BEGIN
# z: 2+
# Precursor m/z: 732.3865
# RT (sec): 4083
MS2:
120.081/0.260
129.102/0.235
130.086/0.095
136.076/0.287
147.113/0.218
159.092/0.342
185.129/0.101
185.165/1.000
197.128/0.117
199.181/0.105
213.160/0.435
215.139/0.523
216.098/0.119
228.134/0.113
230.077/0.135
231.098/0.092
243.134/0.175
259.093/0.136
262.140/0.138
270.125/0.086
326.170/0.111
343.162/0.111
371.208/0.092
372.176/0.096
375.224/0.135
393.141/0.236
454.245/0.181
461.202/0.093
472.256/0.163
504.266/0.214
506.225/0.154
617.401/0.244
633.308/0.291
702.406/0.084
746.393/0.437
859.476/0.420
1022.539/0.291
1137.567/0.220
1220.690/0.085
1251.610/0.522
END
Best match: VLNDYLLEELDK - 99%
Mods: none
Calculated monoisotopic mass: 1462.7555 Da
Precursor mass error: +2.0 ppm
Bond coverage: 10 of 11
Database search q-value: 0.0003
Ions assigned: 129.102: y1-H2O, 130.086: y1-NH3, 136.076: imm(Y), 147.113: y1, 185.165: a2, 213.160: b2, 215.139: int LE-CO, 228.134: int LN, 230.077: int ND, 231.098: int EE-CO, 243.134: int LE, 259.093: int EE, 262.140: y2, 343.162: int LND, 372.176: int LEE, 375.224: y3, 393.141: int NDY, 504.266: y4, 506.225: int LNDY, 633.308: y5, 746.393: y6, 859.476: y7, 1022.539: y8, 1137.567: y9, 1251.610: y10

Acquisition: The digest was prepared with trypsin. Precursors were fragmented using HCD; instrument: Orbitrap Exploris 480.